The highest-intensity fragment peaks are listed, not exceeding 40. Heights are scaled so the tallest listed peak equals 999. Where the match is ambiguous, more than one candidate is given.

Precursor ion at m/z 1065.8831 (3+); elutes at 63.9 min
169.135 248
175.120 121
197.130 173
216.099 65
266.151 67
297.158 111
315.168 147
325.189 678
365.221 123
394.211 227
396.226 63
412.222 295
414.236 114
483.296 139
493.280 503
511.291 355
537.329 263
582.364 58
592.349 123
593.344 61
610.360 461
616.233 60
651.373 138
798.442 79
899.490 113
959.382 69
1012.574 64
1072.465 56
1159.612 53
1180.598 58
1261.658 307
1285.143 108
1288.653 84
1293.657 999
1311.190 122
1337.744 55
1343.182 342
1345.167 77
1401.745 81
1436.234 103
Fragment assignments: 175.12 = y1, 537.33 = y4, 651.37 = y5, 798.44 = y6, 899.49 = y7, 1012.57 = y8, 1159.61 = y9, 1288.65 = y10, 1401.75 = y11, 1180.60 = y20^2+, 1293.66 = y22^2+, 1343.18 = y23^2+, 1436.23 = y25^2+, 197.13 = b2, 325.19 = b3, 412.22 = b4, 511.29 = b5, 610.36 = b6, 1337.74 = y11-CH4SO, 1285.14 = y22-NH3^2+, 1311.19 = y23-CH4SO^2+, 394.21 = b4-H2O, 493.28 = b5-H2O, 592.35 = b6-H2O, 169.14 = a2, 483.30 = a5, 582.36 = a6, 216.10 = internal-QS, 297.16 = internal-VQS-H2O, 315.17 = internal-VQS, 414.24 = internal-VQSV, 616.23 = internal-PEMEE
Putative peptide: PVQSVVPEMEESGAQLLLEM[+15.9949]LTFNPHKR
Conf.: 0.99
Modifications: oxidation on M20
Precursor mass error: +5.3 ppm
Share of listed intensity explained: 89%
Bonds covered: 15 of 27
Protein match: Cyclin-dependent kinase 4 (CDK4, P11802)
Location: 256-283
Neutral mass: 3194.627 Da
Order not fixed by the main ion series: P1-V2, P7-E8, M9-L17, P25-K27

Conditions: organism=Homo sapiens. Proteolytic enzyme: trypsin. Spectra were acquired by HCD fragmentation.